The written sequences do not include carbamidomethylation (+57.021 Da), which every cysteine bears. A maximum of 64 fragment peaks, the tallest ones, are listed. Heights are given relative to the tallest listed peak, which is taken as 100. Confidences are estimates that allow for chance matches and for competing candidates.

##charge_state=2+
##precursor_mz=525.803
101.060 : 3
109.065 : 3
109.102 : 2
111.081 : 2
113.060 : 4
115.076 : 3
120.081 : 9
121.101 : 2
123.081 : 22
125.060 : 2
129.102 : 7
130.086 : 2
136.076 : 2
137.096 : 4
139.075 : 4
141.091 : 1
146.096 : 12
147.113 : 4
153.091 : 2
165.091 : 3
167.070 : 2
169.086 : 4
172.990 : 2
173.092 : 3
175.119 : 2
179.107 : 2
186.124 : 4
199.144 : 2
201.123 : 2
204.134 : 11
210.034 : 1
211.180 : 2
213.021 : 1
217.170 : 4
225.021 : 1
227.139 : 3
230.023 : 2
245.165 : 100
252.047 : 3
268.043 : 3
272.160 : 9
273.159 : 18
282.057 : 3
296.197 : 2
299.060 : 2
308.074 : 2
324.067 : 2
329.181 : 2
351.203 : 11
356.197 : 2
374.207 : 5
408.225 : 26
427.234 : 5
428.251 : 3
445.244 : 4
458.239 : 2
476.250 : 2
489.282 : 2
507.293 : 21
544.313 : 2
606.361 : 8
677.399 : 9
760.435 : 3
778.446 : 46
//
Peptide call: (+26)-FVTAVVGFGK (confidence 75%)
Peak annotations: {"120.081": "Imm-F", "129.102": "y(1)-H2O", "130.086": "y(1)-NH3", "146.096": "a(1)", "147.113": "y(1)", "173.092": "internal TA", "186.124": "y(2)-H2O", "199.144": "internal VV", "201.123": "internal VT", "204.134": "y(2)", "245.165": "a(2)", "272.160": "internal VTA", "273.159": "b(2)", "351.203": "y(3)", "356.197": "b(3)-H2O", "374.207": "b(3)", "408.225": "y(4)", "427.234": "b(4)-H2O", "445.244": "b(4)", "507.293": "y(5)", "544.313": "b(5)", "606.361": "y(6)", "677.399": "y(7)", "760.435": "y(8)-H2O", "778.446": "y(8)"}

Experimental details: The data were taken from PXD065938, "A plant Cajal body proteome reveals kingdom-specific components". The analysed material came from Nicotiana benthamiana. Sample conditions: material: leaf; extract: streptavidin-enriched biotinylated proteins; treatment: biotin labelling; method: Q Exactive HF, top7; pooled peak list. Proteins were subjected to digestion with trypsin. These are deconvoluted peaks, so an ion of higher charge, the precursor included, can appear at its 1+ m/z.